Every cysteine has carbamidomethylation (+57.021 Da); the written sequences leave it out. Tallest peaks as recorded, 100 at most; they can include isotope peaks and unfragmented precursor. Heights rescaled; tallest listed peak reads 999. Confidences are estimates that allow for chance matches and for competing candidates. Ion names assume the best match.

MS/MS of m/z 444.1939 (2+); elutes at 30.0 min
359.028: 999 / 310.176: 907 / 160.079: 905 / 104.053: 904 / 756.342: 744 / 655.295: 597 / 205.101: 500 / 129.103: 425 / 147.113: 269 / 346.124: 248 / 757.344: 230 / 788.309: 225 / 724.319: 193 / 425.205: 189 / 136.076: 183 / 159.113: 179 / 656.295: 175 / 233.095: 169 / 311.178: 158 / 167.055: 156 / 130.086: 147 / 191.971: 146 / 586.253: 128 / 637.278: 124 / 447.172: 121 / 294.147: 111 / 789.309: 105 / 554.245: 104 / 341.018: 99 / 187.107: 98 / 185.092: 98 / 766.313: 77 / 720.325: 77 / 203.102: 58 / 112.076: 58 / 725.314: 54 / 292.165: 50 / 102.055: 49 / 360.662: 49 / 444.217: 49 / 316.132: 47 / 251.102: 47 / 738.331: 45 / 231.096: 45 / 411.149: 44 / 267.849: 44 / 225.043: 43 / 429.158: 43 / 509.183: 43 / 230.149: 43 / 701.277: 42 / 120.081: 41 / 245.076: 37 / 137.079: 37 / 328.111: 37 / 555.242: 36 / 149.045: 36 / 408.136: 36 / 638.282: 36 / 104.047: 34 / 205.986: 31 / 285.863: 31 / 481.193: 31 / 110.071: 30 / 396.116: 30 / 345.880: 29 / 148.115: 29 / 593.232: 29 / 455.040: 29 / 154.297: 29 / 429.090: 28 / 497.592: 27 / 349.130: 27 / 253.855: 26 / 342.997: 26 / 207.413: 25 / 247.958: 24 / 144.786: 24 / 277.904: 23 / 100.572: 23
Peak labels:
ion	m/z
y(1)	147.113
y(2)	310.176
y(3)	425.205
y(4)	554.245
y(5)	655.295
y(6)	756.342
b(2)	233.095
y(1)-18	129.103
y(1)-17	130.086
y(2)-18	292.165
y(5)-18	637.278
y(6)-18	738.331
b(3)-18	316.132
a(2)	205.101
int(TT-18)	185.092
int(TT)	203.102
int(TE)	231.096
int(ED)	245.076
int(TED)	346.124
int(TTED)	447.172
Imm-E	102.055
Imm-M	104.053
Imm-Y	136.076
Imm-Y M+1	137.079
y(1) M+1	148.115
y(2) M+1	311.178
y(5)-18 M+1	638.282
y(5) M+1	656.295
y(6) M+1	757.344
Best hit: MTTEDYK [99%]
Elemental formula: C37H58N8O15S | Theoretical neutral mass: 886.3742 Da | Mass error: -1.1 ppm | Backbone bonds with an ion: 6 of 6 | Source protein: Zinc finger protein 185 (ZNF185, O15231) | Residues: 136-142 | Residues the ladder does not order: none

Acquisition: The sample under study is from Homo sapiens. For digestion, trypsin was used. Frag. method: HCD.